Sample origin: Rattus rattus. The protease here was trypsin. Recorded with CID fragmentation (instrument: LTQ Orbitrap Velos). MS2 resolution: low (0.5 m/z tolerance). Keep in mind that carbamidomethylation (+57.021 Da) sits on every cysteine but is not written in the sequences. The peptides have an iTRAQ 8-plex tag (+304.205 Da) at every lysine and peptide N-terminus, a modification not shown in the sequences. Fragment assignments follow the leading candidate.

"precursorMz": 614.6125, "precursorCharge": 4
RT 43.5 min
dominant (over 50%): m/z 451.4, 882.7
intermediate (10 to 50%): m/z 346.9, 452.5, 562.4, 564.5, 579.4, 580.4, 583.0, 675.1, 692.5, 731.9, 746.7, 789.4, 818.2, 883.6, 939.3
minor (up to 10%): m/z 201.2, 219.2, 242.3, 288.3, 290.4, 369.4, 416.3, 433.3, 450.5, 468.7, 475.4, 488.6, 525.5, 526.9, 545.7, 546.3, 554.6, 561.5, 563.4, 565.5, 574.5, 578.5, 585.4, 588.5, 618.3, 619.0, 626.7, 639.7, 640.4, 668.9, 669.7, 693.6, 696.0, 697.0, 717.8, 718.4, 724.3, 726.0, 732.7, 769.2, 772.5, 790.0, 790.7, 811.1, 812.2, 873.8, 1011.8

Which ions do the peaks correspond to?
451.4: y1 +K; 579.4: y2 +Q; 692.5: y3 +L; 346.9: y3 2+; 525.5: b5 2+; 583.0: b6 2+ +D; 675.1: b8 2+ +AL; 731.9: b9 2+ +N; 789.4: b10 2+ +D; 818.2: b11 2+ +G; 882.7: b12 2+ +E; 939.3: b13 2+ +L; 562.4: y2-NH3; 873.8: b12-H2O 2+; 452.5: y1 M+1; 563.4: y2-NH3 M+1; 580.4: y2 M+1; 693.6: y3 M+1

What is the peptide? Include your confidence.
KGAAIDALNDGELQK
Confidence: secure
Close rivals: none